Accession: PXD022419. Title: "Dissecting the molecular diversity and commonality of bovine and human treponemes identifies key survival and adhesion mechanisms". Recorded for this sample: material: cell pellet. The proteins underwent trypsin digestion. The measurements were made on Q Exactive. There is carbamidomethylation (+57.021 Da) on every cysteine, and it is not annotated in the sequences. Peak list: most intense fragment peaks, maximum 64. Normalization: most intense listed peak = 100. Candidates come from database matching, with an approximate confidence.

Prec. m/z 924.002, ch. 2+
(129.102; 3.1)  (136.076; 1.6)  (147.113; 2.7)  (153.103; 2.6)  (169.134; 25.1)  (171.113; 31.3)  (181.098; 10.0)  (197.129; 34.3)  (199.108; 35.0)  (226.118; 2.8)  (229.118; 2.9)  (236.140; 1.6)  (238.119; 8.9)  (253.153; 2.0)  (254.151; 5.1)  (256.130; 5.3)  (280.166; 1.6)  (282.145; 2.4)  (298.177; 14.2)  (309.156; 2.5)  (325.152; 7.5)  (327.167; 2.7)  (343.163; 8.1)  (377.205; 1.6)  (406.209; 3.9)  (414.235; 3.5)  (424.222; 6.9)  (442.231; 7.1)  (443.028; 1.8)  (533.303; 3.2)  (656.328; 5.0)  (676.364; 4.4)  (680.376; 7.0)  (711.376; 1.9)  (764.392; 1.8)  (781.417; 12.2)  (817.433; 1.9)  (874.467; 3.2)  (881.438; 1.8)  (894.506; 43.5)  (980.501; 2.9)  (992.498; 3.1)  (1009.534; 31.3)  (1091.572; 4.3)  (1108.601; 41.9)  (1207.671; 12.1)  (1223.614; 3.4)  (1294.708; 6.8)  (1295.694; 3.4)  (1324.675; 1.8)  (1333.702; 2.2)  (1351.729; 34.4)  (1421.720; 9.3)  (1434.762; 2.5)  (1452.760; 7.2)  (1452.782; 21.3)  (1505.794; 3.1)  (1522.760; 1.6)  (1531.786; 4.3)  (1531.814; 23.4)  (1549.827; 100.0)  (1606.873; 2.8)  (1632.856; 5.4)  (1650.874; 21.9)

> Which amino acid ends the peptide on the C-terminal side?
K (lysine).

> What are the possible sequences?
VPTPTGSVVDLTFRTEK
Reliability: high

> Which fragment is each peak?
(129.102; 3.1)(y1-H2O)  (136.076; 1.6)(unassigned)  (147.113; 2.7)(y1)  (153.103; 2.6)(unassigned)  (169.134; 25.1)(a2)  (171.113; 31.3)(int PT-CO)  (181.098; 10.0)(int PT-H2O)  (197.129; 34.3)(b2)  (199.108; 35.0)(int PT)  (226.118; 2.8)(unassigned)  (229.118; 2.9)(int DL)  (236.140; 1.6)(unassigned)  (238.119; 8.9)(int PTG-H2O)  (253.153; 2.0)(unassigned)  (254.151; 5.1)(unassigned)  (256.130; 5.3)(int PTG)  (280.166; 1.6)(b3-H2O)  (282.145; 2.4)(unassigned)  (298.177; 14.2)(b3)  (309.156; 2.5)(unassigned)  (325.152; 7.5)(unassigned)  (327.167; 2.7)(unassigned)  (343.163; 8.1)(int PTGS)  (377.205; 1.6)(y3)  (406.209; 3.9)(unassigned)  (414.235; 3.5)(unassigned)  (424.222; 6.9)(unassigned)  (442.231; 7.1)(int PTGSV)  (443.028; 1.8)(unassigned)  (533.303; 3.2)(y4)  (656.328; 5.0)(unassigned)  (676.364; 4.4)(y12++)  (680.376; 7.0)(y5)  (711.376; 1.9)(unassigned)  (764.392; 1.8)(y6-NH3)  (781.417; 12.2)(y6)  (817.433; 1.9)(y15-NH3++)  (874.467; 3.2)(y16++)  (881.438; 1.8)(unassigned)  (894.506; 43.5)(y7)  (980.501; 2.9)(unassigned)  (992.498; 3.1)(y8-NH3)  (1009.534; 31.3)(y8)  (1091.572; 4.3)(y9-NH3)  (1108.601; 41.9)(y9)  (1207.671; 12.1)(y10)  (1223.614; 3.4)(unassigned)  (1294.708; 6.8)(y11)  (1295.694; 3.4)(unassigned)  (1324.675; 1.8)(unassigned)  (1333.702; 2.2)(unassigned)  (1351.729; 34.4)(y12)  (1421.720; 9.3)(unassigned)  (1434.762; 2.5)(y13-H2O)  (1452.760; 7.2)(y13)  (1452.782; 21.3)(b14-H2O)  (1505.794; 3.1)(unassigned)  (1522.760; 1.6)(unassigned)  (1531.786; 4.3)(unassigned)  (1531.814; 23.4)(y14-H2O)  (1549.827; 100.0)(y14)  (1606.873; 2.8)(unassigned)  (1632.856; 5.4)(y15-H2O)  (1650.874; 21.9)(y15)

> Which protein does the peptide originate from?
Glyceraldehyde-3-phosphate dehydrogenase (gapA, A0A0B7GZA6, Treponema phagedenis), residues 247 to 263 (not unique: other genes encoding it, 1).

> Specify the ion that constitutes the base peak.
m/z 1549.827 = y14; the last 14 residues (PTGSVVDLTFRTEK), charge 1+.

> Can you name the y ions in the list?
y1, y3, y4, y5, y6, y7, y8, y9, y10, y11, y12, y13, y14, y15 and y16.